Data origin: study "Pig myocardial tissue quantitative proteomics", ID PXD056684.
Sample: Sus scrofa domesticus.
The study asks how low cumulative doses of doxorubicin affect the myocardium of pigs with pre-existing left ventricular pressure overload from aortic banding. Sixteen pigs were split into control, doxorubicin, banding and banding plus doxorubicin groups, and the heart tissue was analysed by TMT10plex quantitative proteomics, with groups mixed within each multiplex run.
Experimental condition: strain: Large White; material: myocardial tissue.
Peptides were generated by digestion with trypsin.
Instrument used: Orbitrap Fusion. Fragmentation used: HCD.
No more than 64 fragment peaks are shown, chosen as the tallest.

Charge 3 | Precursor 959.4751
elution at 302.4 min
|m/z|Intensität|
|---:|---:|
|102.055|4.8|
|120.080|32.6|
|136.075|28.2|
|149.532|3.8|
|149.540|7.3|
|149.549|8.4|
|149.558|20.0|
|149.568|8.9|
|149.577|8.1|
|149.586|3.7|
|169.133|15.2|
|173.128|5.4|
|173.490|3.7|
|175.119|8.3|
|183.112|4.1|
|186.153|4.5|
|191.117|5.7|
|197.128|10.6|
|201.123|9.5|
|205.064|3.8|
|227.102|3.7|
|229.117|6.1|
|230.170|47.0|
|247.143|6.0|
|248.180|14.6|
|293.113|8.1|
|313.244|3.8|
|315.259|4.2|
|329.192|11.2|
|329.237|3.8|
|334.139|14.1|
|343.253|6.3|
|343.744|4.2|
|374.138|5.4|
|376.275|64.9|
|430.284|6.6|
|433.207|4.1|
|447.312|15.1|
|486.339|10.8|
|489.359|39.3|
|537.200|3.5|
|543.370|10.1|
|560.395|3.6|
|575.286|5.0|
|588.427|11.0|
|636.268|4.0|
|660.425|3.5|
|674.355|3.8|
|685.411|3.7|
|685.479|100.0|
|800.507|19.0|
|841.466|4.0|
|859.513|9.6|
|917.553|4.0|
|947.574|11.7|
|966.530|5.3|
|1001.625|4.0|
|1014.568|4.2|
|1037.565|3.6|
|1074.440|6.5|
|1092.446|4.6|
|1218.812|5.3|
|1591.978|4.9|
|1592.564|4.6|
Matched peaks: y1 376.28, y2 489.36, y3 588.43, y4 685.48, y5 800.51, y6 947.57, b2 201.12, b6 575.29, b11 1092.45, b2-H2O 183.11, b11-H2O 1074.44, a2 173.13, int. PV-CO 169.13, int. PV 197.13, int. GM[+15.9949] 205.06, int. EV 229.12, int. VF 247.14, int. YE 293.11, int. FAD 334.14, int. VFAD 433.21, Imm-E 102.06, Imm-F 120.08, Imm-Y 136.08, cleaved tag 230.17
Proposed sequence: TVGM[+15.9949]VAGDEESYEVFADLFDPVIK[+229.1629]
Match confidence: 90%
Chemical formula: C127[13C]4H199N26[15N]O43S
Monoisotopic mass: 2875.4040 Da
Mass error: -0.2 ppm
Matched intensity: 65%
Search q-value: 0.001
Measured neutral mass: 2875.403 Da
Order not fixed by the main ion series: T1-V2, G3-A6, G7-S11, Y12-L18